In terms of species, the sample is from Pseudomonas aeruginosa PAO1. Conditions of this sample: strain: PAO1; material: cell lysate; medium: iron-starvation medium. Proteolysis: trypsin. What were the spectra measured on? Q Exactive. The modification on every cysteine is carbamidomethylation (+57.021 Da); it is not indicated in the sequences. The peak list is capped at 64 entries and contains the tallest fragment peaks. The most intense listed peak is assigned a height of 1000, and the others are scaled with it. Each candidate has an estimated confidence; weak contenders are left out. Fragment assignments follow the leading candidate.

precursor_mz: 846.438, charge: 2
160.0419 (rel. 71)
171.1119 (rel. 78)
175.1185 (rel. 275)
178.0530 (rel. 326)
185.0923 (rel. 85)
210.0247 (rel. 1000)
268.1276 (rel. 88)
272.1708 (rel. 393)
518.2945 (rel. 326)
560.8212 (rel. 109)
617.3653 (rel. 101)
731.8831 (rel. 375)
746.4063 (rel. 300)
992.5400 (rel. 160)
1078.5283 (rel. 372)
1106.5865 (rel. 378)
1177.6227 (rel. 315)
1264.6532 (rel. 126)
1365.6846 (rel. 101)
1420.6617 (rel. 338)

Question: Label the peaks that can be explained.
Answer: 518.2945 y5; 617.3653 y6; 746.4063 y7; 992.5400 y9; 1106.5865 y10; 1177.6227 y11; 1264.6532 y12; 731.8831 y14(2+); 185.0923 int SP

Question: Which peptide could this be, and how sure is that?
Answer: AASPTSANFVEVGQSVK
Confidence: near certain

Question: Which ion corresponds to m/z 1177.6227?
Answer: The ion y11 gives the peak at m/z 1177.6227; it corresponds to the last 11 residues (ANFVEVGQSVK), charge 1+.